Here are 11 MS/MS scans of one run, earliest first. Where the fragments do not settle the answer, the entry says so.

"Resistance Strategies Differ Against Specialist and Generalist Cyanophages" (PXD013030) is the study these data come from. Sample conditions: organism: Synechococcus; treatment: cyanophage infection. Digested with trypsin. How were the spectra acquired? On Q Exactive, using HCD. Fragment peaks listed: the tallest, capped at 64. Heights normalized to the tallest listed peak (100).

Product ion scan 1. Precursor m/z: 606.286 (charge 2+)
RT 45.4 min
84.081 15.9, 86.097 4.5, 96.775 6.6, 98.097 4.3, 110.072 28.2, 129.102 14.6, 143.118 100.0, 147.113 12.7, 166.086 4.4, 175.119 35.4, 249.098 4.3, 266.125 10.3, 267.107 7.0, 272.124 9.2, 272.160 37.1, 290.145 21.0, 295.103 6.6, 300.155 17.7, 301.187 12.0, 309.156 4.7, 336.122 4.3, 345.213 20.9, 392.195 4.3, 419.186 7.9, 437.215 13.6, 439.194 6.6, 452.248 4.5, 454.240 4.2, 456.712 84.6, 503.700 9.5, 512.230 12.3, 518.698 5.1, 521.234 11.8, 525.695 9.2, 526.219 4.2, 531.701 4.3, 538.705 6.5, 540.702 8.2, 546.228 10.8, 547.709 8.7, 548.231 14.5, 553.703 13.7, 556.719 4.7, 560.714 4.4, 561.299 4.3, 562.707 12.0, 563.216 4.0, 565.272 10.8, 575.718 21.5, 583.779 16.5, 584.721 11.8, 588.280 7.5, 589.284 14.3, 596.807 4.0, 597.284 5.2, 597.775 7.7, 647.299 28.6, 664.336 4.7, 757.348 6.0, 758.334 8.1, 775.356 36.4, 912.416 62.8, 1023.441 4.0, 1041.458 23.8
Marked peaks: 86.097 immonium L/I, 110.072 immonium H, 143.118 a(1), 175.119 y(1), 249.098 internal EH-H2O, 266.125 internal HQ, 267.107 internal EH, 272.160 a(2), 290.145 y(2), 300.155 b(2), 419.186 y(3), 437.215 b(3), 456.712 y(7) 2+, 512.230 y(8)-H2O 2+, 521.234 y(8) 2+, 548.231 y(4), 565.272 b(4), 597.284 p-H2O 2+, 597.775 p-NH3 2+, 647.299 y(5), 664.336 b(5), 757.348 y(6)-H2O, 758.334 y(6)-NH3, 775.356 y(6), 912.416 y(7), 1023.441 y(8)-H2O, 1041.458 y(8)
Peptide candidates:
  (cam)-IEHQVEEDR, probable, 90%
Explained intensity: 65% | Bond coverage: 8 of 8 | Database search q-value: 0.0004 | Neutral mass: 1210.557 Da

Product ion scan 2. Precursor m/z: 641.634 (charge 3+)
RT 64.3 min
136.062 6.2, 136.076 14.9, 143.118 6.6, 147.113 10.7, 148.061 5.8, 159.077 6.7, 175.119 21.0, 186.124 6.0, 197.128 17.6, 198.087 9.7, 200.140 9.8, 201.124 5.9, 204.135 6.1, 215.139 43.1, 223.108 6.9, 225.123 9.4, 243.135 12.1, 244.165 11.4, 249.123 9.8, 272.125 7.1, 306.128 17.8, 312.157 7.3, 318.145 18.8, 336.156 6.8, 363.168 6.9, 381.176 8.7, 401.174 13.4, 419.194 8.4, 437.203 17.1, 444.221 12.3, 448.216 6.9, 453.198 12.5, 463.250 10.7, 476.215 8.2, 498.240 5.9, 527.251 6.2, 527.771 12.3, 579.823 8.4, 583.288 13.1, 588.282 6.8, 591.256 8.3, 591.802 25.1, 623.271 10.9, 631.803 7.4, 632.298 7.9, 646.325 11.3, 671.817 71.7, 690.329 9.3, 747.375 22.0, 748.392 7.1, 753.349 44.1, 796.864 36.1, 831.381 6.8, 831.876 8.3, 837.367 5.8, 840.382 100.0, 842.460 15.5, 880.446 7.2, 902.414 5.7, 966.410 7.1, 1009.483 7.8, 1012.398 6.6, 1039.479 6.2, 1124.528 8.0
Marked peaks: 136.076 immonium Y, 175.119 y(1), 201.124 internal LS, 215.139 a(2), 225.123 b(2)-H2O, 243.135 b(2), 312.157 b(3)-H2O, 463.250 y(8) 2+, 527.771 y(9) 2+, 591.802 y(10) 2+, 671.817 y(11) 2+, 753.349 y(12) 2+, 796.864 y(13) 2+, 831.381 y(14)-H2O 2+, 831.876 y(14)-NH3 2+, 840.382 y(14) 2+
Peptide candidates:
  ELSSYC(cam)QESVRPSHSR isolated at M+1, confident, 99%
Explained intensity: 49% | Bond coverage: 8 of 15 | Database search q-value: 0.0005 | Neutral mass: 1921.880 Da (M+1 peak)

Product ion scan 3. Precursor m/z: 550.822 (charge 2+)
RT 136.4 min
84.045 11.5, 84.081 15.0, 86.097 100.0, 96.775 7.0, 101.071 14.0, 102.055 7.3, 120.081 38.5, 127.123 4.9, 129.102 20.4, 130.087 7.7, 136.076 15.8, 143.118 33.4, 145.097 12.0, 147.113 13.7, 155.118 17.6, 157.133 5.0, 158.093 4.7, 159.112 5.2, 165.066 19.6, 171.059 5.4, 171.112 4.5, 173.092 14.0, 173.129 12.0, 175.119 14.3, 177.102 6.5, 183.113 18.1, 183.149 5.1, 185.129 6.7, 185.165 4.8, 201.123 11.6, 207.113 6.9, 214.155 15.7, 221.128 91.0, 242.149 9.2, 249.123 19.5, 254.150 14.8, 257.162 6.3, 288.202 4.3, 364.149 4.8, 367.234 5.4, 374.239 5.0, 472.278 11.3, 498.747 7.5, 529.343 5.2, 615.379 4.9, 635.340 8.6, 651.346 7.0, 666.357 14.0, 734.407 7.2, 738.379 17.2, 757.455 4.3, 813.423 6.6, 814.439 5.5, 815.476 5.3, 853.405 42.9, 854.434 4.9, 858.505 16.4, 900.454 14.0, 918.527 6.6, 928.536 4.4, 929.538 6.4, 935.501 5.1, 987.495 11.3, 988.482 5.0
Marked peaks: 84.045 immonium E-H2O, 84.081 immonium K-NH3, 86.097 immonium L/I, 101.071 immonium Q, 102.055 immonium E, 129.102 y(1)-H2O, 130.087 y(1)-NH3, 145.097 a(2), 147.113 y(1), 173.092 b(2), 374.239 y(3), 615.379 y(5), 928.536 y(8)
Peptide candidates:
  TAEALLQNLK, possible, 50%
Neutral mass: 1099.629 Da

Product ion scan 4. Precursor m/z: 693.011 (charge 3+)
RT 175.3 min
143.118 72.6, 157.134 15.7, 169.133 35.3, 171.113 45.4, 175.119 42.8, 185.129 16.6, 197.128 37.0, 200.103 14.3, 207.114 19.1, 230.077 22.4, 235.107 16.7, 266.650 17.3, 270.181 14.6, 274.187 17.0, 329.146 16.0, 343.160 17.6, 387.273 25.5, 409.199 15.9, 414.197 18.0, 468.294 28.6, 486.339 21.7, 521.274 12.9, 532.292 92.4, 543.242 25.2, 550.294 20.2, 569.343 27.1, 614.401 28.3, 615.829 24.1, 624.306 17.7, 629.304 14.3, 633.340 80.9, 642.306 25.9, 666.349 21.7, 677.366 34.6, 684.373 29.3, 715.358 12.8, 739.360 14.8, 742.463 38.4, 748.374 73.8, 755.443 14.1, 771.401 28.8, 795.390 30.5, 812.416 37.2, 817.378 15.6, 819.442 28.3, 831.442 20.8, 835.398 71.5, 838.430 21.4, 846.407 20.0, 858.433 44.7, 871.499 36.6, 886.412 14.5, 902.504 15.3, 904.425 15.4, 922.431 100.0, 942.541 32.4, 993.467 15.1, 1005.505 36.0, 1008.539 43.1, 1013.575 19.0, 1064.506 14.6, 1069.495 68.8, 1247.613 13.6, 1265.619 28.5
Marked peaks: 143.118 a(2), 157.134 internal LA-CO, 169.133 internal PV-CO, 171.113 b(2), 175.119 y(1), 185.129 internal LA, 197.128 internal PV, 207.114 internal FS-CO, 230.077 internal N(deam)N, 235.107 internal FS, 266.650 y(4) 2+, 270.181 b(3), 329.146 internal VN(deam)N, 343.160 internal N(deam)NL, 409.199 y(7)-H2O 2+, 414.197 internal N(deam)NLA, 468.294 y(4)-CH4SO, 532.292 y(4), 569.343 y(5)-CH4SO, 624.306 y(11)-H2O 2+, 633.340 y(5), 666.349 b(7)-NH3, 748.374 y(6), 771.401 y(7)-CH4SO, 795.390 b(8)-NH3, 812.416 b(8), 835.398 y(7), 858.433 y(8)-CH4SO, 904.425 y(16) 2+, 922.431 y(8), 1005.505 y(9)-CH4SO, 1008.539 b(10), 1069.495 y(9), 1247.613 y(11)-H2O, 1265.619 y(11)
Peptide candidates:
  GIVN(deam)NLAEPVFSSDTPM(ox)IR, possible, 45%
  GIVNN(deam)LAEPVFSSDTPM(ox)IR, possible, 45%
Neutral mass: 2076.011 Da

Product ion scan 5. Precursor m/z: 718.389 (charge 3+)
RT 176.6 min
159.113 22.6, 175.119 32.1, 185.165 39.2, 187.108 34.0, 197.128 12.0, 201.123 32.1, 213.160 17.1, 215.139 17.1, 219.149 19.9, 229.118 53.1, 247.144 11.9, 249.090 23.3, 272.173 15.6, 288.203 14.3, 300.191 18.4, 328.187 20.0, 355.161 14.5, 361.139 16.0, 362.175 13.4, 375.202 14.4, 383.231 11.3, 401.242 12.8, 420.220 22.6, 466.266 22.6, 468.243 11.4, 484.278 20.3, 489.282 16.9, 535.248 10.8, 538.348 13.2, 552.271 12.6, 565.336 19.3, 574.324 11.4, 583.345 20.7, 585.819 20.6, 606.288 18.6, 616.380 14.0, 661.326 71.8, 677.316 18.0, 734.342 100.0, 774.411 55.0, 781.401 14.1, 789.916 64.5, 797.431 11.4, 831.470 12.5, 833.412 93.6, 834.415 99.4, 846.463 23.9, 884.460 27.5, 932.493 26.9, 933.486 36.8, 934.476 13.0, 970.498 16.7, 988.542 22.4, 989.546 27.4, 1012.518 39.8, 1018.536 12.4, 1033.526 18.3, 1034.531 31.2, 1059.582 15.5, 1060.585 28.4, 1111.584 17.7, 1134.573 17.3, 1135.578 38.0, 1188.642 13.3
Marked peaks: 175.119 y(1), 185.165 a(2), 213.160 b(2), 288.203 y(2), 355.161 internal PEQ, 362.175 internal ITM(ox), 468.243 internal LPEQ, 538.348 y(4), 574.324 b(5), 781.401 y(14)-NH3 2+, 789.916 y(14) 2+, 797.431 y(7), 846.463 y(15) 2+, 884.460 y(8), 970.498 y(17) 2+, 1012.518 y(9), 1018.536 y(18)-NH3 2+, 1111.584 y(10)
Peptide candidates:
  VITM(ox)LPEQLVQSSGDHLLR isolated at M+1, confident, 99%
Explained intensity: 24% | Bond coverage: 10 of 18 | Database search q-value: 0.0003 | Neutral mass: 2152.145 Da (M+1 peak)

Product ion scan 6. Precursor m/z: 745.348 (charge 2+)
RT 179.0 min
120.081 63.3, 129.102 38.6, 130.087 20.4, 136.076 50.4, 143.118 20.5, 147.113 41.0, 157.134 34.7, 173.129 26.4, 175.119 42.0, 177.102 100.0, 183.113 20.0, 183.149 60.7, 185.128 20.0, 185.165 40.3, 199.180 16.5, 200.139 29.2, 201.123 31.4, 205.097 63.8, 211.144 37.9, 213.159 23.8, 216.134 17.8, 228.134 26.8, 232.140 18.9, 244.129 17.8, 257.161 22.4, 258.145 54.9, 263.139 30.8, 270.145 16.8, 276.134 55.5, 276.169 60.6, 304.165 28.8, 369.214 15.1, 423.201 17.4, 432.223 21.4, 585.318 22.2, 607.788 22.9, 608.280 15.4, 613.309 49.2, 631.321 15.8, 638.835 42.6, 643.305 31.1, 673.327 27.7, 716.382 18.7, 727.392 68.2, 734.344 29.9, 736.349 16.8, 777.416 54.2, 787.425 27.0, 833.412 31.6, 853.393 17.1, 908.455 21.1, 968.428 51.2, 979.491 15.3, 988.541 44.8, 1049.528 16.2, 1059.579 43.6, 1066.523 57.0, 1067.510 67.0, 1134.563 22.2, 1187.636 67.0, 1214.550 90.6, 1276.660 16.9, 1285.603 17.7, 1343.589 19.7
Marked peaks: 120.081 immonium F, 129.102 y(1)-H2O, 130.087 y(1)-NH3, 147.113 y(1), 177.102 a(2), 205.097 b(2), 258.145 y(2)-H2O, 276.134 b(3), 423.201 b(4), 607.788 y(11) 2+, 643.305 y(12) 2+, 736.349 p-H2O 2+, 853.393 y(8), 968.428 y(9), 1214.550 b(12), 1285.603 y(12), 1343.589 b(13)
Peptide candidates:
  GFAFVDLANAADEK, carrying a sodium ion in place of a proton (+21.982 Da) at an undetermined site, probable, 90%
Neutral mass: 1488.681 Da

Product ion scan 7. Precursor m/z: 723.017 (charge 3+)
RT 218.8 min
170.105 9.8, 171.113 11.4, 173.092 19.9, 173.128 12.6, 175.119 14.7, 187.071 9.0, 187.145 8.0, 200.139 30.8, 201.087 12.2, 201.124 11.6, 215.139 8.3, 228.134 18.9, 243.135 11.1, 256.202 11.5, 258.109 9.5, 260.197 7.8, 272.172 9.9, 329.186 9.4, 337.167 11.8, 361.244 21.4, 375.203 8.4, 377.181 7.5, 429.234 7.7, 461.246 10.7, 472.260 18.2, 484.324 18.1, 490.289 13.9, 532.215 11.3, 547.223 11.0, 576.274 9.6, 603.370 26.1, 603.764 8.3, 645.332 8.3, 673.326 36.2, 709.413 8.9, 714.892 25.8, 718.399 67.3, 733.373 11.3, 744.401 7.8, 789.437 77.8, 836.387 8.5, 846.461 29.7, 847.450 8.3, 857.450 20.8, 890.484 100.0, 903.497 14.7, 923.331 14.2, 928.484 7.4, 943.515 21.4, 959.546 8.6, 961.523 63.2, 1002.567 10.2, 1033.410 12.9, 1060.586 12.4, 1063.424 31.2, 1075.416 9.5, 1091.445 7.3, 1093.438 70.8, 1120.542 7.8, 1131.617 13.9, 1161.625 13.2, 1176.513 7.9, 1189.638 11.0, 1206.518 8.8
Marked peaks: 171.113 internal LG, 173.092 internal AT, 173.128 a(2), 187.071 internal AD, 187.145 internal TL-CO, 201.124 b(2), 215.139 internal TL, 243.135 internal EL, 260.197 y(2), 329.186 b(3), 361.244 y(3), 472.260 y(9)-H2O 2+, 490.289 y(4), 603.370 y(5), 718.399 y(6), 789.437 y(7), 890.484 y(8), 923.331 b(8), 943.515 y(9)-H2O, 961.523 y(9), 1075.416 b(10)-H2O, 1093.438 b(10), 1131.617 y(11), 1206.518 b(11)
Peptide candidates:
  SLQLSPDELGLATADLETLK, carrying an iron(III) ion in place of three protons (+52.911 Da) at an undetermined site, probable, 90%
Neutral mass: 2166.029 Da

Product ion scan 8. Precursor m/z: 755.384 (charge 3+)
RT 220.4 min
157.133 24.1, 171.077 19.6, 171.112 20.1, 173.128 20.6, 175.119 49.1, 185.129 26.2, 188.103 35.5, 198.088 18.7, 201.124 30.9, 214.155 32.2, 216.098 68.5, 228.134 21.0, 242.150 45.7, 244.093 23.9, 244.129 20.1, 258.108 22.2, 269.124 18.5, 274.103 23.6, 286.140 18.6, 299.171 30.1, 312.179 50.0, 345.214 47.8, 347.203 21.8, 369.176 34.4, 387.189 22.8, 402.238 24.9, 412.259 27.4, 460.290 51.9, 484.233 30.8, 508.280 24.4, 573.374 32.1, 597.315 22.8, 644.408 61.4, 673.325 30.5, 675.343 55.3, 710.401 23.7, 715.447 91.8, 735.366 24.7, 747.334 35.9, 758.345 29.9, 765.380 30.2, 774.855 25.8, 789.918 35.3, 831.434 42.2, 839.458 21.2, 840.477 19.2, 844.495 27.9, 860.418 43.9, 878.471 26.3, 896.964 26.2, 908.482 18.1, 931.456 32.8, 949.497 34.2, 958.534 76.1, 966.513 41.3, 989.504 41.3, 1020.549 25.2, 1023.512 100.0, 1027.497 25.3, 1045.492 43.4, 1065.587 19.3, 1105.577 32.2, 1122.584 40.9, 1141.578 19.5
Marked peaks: 175.119 y(1), 188.103 a(2), 198.088 b(2)-H2O, 216.098 b(2), 269.124 b(3)-H2O, 286.140 internal DVA, 312.179 y(2), 412.259 internal QLLG, 484.233 y(4), 597.315 y(5), 710.401 y(6), 789.918 y(14) 2+, 839.458 y(15) 2+, 896.964 y(16) 2+, 949.497 y(8)-NH3, 966.513 y(8), 989.504 y(18) 2+, 1065.587 y(9)
Peptide candidates:
  NTAGQDVALT(fo)AEVQQLLGDHR, probable, 85%
Explained intensity: 27% | Bond coverage: 12 of 20 | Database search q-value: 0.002 | Neutral mass: 2263.130 Da
Further peaks fit a co-eluting peptide: TPGFTGADLANLM(ox)NEAAILTAR (3+), giving 347.203 y(3), 460.290 y(4), 573.374 y(5), 644.408 y(6), 715.447 y(7), 747.334 b(8), 844.495 y(8), 860.418 b(9), 931.456 b(10), 958.534 y(9), 1045.492 b(11), 1105.577 y(10)

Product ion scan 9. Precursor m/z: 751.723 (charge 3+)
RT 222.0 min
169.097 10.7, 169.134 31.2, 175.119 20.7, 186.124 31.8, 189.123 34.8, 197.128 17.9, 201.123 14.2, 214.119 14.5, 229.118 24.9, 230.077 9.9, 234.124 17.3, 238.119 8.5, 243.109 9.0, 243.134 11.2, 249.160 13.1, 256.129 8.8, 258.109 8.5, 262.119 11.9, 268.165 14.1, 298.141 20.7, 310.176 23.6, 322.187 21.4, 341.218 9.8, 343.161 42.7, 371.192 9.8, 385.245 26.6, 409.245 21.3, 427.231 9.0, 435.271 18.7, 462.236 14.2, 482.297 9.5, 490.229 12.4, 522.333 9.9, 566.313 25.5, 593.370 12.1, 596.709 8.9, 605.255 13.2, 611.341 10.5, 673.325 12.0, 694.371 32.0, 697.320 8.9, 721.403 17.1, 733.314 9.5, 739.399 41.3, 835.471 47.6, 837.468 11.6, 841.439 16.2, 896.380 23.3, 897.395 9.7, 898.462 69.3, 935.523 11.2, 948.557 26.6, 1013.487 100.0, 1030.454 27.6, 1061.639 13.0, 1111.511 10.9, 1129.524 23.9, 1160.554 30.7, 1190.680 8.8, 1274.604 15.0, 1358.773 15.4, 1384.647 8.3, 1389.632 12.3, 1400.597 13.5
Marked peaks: 189.123 y(2), 249.160 a(2), 385.245 y(4), 697.320 b(6), 1030.454 b(9), 1111.511 b(10)-H2O, 1129.524 b(10), 1384.647 b(13)
Peptide candidates:
  YLSSVM(ox)FADVPTGIIEQPVAV isolated at M+1, probable, 90%
Explained intensity: 12% | Bond coverage: 6 of 20 | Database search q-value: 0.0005 | Neutral mass: 2252.147 Da (M+1 peak)

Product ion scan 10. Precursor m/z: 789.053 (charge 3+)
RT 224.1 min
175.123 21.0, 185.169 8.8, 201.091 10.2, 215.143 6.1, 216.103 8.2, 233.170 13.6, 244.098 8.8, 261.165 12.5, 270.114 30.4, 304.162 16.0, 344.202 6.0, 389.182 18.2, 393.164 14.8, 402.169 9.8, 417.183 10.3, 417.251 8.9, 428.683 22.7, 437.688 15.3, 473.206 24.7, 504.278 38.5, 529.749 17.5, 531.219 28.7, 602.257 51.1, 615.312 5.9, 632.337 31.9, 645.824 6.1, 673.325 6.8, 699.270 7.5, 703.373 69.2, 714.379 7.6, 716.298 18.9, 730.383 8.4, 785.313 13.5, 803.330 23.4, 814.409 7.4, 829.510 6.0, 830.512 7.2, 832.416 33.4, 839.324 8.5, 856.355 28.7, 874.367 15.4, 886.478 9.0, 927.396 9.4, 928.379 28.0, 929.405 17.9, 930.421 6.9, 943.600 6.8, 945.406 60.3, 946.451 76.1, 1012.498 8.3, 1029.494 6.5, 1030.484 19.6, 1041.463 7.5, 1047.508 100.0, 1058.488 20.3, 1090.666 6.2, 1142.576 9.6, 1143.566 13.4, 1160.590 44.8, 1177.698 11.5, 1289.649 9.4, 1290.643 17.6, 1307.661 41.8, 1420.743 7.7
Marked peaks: 304.162 y(2), 504.278 y(4), 531.219 b(5), 602.257 b(6), 615.312 y(5)-NH3, 632.337 y(5), 645.824 y(11)-NH3 2+, 699.270 b(7)-NH3, 703.373 y(6), 716.298 b(7), 803.330 b(8), 814.409 y(7)-H2O, 832.416 y(7), 856.355 b(9)-H2O, 874.367 b(9), 927.396 b(10)-H2O, 928.379 b(10)-NH3, 945.406 b(10), 946.451 y(8), 1029.494 y(9)-H2O, 1030.484 y(9)-NH3, 1041.463 b(11)-NH3, 1047.508 y(9), 1058.488 b(11), 1142.576 y(10)-H2O, 1143.566 y(10)-NH3, 1160.590 y(10), 1289.649 y(11)-H2O, 1290.643 y(11)-NH3, 1307.661 y(11), 1420.743 y(12)
Peptide candidates:
  (+26)-AGDFNANSAAIFLTNEAQSLER, unlikely, 25%
Neutral mass: 2364.137 Da

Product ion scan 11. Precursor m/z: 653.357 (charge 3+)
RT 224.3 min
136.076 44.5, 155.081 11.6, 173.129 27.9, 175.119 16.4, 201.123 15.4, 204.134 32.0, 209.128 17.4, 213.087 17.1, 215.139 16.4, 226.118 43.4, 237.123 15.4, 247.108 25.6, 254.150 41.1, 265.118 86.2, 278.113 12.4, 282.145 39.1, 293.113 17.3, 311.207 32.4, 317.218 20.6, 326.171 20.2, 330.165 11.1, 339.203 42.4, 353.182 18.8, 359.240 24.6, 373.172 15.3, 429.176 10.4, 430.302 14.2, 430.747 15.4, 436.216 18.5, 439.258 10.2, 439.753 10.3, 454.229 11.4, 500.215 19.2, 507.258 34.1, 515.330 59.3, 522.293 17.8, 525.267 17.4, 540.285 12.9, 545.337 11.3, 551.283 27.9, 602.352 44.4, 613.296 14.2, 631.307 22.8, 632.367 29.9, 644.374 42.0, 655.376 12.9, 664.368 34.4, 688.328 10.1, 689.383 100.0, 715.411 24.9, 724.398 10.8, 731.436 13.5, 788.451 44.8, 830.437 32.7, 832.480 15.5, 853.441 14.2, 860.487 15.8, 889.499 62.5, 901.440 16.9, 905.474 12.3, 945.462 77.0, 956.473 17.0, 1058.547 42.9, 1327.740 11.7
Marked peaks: none made
Peptide candidates: unassigned
Neutral mass: 1957.049 Da